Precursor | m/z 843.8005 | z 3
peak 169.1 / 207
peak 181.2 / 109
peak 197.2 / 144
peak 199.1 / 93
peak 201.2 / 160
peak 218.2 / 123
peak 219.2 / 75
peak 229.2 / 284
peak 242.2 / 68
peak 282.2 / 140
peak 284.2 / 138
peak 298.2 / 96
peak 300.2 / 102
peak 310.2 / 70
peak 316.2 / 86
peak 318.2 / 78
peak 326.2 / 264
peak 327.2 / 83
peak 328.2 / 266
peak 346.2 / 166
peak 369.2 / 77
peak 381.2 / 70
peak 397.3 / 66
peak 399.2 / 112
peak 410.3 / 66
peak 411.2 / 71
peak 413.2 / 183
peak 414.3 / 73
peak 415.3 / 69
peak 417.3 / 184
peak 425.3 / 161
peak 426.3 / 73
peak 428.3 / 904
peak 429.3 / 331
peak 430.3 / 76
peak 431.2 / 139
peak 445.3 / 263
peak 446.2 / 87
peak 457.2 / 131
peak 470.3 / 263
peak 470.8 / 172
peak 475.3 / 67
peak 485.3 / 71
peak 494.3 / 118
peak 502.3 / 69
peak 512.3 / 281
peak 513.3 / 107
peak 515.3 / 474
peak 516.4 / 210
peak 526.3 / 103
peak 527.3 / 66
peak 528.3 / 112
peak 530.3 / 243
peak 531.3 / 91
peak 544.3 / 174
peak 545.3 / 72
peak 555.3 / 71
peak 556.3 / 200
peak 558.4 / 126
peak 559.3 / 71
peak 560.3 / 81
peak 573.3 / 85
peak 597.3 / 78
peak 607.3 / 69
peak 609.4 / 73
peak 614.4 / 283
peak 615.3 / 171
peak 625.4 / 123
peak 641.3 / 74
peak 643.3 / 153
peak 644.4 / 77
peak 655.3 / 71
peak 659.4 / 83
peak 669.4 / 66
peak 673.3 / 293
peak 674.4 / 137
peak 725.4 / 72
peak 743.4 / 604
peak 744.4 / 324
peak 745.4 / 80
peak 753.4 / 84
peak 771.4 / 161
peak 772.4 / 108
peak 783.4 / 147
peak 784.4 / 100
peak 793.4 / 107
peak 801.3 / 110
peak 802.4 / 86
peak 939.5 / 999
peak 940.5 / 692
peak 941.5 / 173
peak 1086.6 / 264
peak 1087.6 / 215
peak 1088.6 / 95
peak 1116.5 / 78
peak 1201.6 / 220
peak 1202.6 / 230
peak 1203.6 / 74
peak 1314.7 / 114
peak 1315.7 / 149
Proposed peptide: VESTLIQPTFVIDFPVEVSPLAK, 99%
Mods: none
Calculated monoisotopic mass: 2528.3778 Da
Precursor error: +0.7 ppm
Explained intensity: 52%
Backbone bonds with an ion: 16 of 22
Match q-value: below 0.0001
Source protein: Lysine--tRNA ligase (lysS, Q112I8)
Stretches of unproven order: V1-E2, P8-F10, P15-V16, P20-L21, A22-K23
Fragment annotation:
y2	218.2
y4	428.3
y5	515.3
y6	614.4
y7	743.4
y9	939.5
y9++	470.3
y10	1086.6
y11	1201.6
y12	1314.7
b2	229.2
b3	316.2
b4	417.3
b5	530.3
b6	643.3
b7	771.4
b10	1116.5
y4-H2O	410.3
y4-NH3	411.2
y6-NH3	597.3
y7-H2O	725.4
b4-H2O	399.2
b5-H2O	512.3
b6-H2O	625.4
b7-H2O	753.4
a5	502.3
y4 isotope	429.3
b5-H2O isotope	513.3
y5 isotope	516.4
b5 isotope	531.3
b6 isotope	644.4
y7 isotope	744.4
y9 isotope	940.5
y10 isotope	1087.6

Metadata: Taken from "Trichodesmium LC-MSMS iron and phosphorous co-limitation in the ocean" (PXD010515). The biological source of the sample is Trichodesmium erythraeum IMS101. Conditions of this sample: strain: IMS101. Peptides were generated by digestion with trypsin. Data were collected on Orbitrap Fusion. Expect fragment mass errors of up to 0.5 m/z.